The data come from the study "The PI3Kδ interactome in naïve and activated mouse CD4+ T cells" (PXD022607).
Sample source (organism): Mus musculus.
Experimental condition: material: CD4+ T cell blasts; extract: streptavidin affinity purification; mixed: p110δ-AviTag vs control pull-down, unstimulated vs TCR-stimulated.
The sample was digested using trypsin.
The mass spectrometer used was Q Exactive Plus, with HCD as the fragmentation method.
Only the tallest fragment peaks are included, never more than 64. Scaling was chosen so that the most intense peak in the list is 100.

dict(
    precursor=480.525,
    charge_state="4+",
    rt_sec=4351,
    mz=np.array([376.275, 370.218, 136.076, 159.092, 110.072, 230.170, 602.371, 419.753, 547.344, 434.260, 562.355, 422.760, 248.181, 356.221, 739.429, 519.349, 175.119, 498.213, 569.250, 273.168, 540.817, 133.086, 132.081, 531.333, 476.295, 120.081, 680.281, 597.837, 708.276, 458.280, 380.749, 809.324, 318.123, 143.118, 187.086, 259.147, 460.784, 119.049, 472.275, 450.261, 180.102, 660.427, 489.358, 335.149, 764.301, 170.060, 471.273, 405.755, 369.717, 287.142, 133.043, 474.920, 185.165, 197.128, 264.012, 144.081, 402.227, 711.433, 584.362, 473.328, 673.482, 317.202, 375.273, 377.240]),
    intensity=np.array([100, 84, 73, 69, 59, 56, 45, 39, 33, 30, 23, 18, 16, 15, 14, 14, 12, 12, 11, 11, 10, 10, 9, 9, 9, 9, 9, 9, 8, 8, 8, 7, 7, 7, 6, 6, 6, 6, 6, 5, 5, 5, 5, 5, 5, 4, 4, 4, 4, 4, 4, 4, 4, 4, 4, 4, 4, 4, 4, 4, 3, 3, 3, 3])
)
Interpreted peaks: 376.275 (y1), 562.355 (y2), 317.202 (b1), 531.333 (b3), 602.371 (b4), 739.429 (b5), 370.218 (b5²⁺), 419.753 (b6²⁺), 476.295 (b7²⁺), 540.817 (b8²⁺), 597.837 (b9²⁺), 273.168 (y2-NH3²⁺), 584.362 (b4-H2O), 711.433 (a5), 110.072 (imm H), 136.076 (imm Y), 159.092 (imm W), 230.170 (cleaved tag)
Proposed peptides:
  [TMT6plex]-SLTAHVIENYWK[TMT6plex] (confidence 0.99)
Modified residues: a TMT 6/10/11-plex tag on the N-terminus and a TMT 6/10/11-plex tag on K12
Molecular formula: C84[13C]8H141N19[15N]2O23
Intensity explained: 63%
Bond coverage: 10 of 11
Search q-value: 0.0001
From protein: Serine/threonine-protein phosphatase 4 regulatory subunit 3A (Ppp4r3a, Q6P2K6)
Precursor neutral mass: 1918.071 Da
Residues whose order the peaks leave open: L2-T3